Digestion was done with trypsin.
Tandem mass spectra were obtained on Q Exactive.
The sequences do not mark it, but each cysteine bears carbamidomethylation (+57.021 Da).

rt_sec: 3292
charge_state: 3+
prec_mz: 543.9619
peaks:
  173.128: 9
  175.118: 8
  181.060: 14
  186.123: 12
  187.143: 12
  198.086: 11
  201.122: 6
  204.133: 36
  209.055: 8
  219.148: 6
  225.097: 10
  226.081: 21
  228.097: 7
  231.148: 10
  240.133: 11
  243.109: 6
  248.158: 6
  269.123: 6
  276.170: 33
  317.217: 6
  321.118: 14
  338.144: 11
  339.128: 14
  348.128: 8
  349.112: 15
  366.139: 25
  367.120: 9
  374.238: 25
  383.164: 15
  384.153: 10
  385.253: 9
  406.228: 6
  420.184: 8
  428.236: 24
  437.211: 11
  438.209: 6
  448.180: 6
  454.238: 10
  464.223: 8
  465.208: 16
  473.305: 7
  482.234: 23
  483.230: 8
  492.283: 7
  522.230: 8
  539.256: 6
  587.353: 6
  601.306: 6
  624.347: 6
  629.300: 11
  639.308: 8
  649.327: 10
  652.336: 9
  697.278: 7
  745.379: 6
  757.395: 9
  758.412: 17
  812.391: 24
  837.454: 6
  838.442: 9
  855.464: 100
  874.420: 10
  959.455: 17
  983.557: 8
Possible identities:
1. QNGTVFKPGNNVGIGK (0.99)
Elemental formula: C71H116N22O22
Precursor error: +0.3 ppm
Explained intensity: 52%
Bonds covered: 9 of 15
Precursor neutral mass: 1628.864 Da
Order not fixed by the main ion series: Q1-N2, G3-F6, G9-N10, G15-K16
Fragment matches: 173.128 internal TV-CO, 186.123 y(2)-H2O, 201.122 internal TV, 204.133 y(2), 225.097 b(2)-H2O, 226.081 b(2)-NH3, 243.109 b(2), 269.123 internal PGN, 276.170 internal FK, 317.217 y(3), 374.238 y(4), 383.164 b(4)-H2O, 384.153 b(4)-NH3, 428.236 y(9) 2+, 473.305 y(5), 482.234 b(5)-H2O, 492.283 y(10) 2+, 539.256 internal PGNNVG, 587.353 y(6), 629.300 b(6)-H2O, 757.395 b(7)-H2O, 758.412 y(8), 838.442 y(9)-NH3, 855.464 y(9), 983.557 y(10)